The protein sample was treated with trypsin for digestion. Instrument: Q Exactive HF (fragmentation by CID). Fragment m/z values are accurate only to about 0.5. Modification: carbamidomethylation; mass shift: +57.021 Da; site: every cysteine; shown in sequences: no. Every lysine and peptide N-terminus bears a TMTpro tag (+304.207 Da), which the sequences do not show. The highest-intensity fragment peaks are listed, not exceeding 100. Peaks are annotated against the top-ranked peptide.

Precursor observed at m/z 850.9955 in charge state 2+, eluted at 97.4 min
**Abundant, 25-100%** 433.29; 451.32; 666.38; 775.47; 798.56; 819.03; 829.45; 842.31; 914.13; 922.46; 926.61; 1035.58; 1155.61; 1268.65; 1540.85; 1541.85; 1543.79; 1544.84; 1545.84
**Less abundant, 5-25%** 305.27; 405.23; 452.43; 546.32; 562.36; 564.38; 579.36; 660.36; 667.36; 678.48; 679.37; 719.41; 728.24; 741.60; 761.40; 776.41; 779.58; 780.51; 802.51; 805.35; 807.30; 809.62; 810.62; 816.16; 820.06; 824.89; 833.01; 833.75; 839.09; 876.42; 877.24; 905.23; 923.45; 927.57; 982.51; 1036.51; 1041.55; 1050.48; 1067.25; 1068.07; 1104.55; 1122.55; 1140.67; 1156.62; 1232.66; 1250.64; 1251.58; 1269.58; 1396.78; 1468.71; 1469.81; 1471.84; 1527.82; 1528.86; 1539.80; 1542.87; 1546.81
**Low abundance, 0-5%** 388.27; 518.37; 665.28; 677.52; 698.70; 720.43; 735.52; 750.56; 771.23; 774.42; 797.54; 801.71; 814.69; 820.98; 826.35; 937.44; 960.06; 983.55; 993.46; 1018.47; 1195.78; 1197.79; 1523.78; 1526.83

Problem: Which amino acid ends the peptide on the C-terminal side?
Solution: That is lysine (K).

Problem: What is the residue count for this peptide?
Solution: Peptide length = 9 residues.

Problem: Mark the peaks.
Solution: y1 +K 451.32, y2 +Q 579.36, y3 +S 666.38, y4 +I 779.58, y5 +F 926.61, y6 +D 1041.55, y7 +N 1155.61, y8 +I 1268.65, b1 +Q 433.29, b2 +I 546.32, b3 +N 660.36, b4 +D 775.47, b5 +F 922.46, b6 +I 1035.58, b7 +S 1122.55, b8 +Q 1250.64, y2-17 562.36, y4-18 761.40, b6-17 1018.47, b7-18 1104.55, b8-18 1232.66, a1 405.23, a2 518.37, precursor-18(2+) 842.31, y1 M+1 452.43, y3 M+1 667.36, b4 M+1 776.41, y4 M+1 780.51, b5 M+1 923.45, y5 M+1 927.57, b6 M+1 1036.51, y7 M+1 1156.62, y8 M+1 1269.58

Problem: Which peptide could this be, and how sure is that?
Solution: QINDFISQK (confidence 0.99)

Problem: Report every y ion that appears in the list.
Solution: y1, y2, y3, y4, y5, y6, y7 and y8.